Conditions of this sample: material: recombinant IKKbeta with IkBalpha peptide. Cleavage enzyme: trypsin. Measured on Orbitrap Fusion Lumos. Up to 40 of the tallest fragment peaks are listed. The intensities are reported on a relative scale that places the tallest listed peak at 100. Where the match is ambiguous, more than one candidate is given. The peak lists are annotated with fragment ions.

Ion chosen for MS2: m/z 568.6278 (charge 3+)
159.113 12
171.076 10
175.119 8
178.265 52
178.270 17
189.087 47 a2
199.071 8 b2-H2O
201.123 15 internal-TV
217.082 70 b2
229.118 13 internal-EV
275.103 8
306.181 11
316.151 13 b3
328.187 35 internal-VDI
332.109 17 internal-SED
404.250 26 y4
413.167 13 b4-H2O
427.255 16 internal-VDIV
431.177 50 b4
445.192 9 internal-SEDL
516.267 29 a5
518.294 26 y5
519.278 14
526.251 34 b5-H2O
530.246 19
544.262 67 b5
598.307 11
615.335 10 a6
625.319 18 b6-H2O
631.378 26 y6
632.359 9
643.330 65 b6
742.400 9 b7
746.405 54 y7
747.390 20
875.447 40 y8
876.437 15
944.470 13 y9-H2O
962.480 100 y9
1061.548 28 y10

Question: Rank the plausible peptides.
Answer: SEVDIVVSEDLNGTVK - 99%